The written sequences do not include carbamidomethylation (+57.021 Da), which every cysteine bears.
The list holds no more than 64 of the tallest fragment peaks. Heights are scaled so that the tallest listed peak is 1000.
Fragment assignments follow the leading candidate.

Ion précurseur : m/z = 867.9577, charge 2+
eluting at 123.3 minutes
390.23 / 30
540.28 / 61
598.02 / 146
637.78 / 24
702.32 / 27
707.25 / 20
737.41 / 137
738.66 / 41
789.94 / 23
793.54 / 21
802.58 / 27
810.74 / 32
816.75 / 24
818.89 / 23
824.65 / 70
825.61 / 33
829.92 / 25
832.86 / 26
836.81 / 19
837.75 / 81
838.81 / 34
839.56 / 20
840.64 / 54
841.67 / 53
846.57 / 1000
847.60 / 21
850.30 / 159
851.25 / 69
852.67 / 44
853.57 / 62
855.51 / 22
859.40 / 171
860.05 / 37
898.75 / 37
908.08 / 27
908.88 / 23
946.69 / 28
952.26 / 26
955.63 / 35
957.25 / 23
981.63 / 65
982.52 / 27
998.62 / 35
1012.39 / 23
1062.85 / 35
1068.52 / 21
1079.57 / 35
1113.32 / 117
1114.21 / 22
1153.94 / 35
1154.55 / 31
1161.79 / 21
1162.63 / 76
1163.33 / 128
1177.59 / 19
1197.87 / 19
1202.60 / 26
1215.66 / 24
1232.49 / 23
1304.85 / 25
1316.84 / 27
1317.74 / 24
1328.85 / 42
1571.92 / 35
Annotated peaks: 390.23: y4 | 540.28: y10++ | 598.02: y11++ | 737.41: y7 | 789.94: y15++ | 855.51: a8 | 998.62: b9 | 1068.52: b10-NH3 | 1079.57: y10 | 1177.59: y11-NH3 | 1215.66: b11-NH3 | 1232.49: b11 | 1571.92: b15-NH3
Interpretation: (+43.01)-LGVIDDRADSFISGVK 0.40
Observed mass: 1733.901 Da

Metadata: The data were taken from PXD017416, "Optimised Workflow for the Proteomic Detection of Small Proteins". The biological source of the sample is Bacillus subtilis subsp. subtilis str. 168. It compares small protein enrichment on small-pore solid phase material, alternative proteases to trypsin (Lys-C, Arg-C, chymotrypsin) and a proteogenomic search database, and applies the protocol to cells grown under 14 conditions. Recorded for this sample: strain: 168 trp+; material: cells; extract: Lys-C digest; method: LTQ Orbitrap Elite, CID. Proteins were subjected to digestion with trypsin. Method used for fragmentation: CID. Fragment m/z values are accurate only to about 0.5.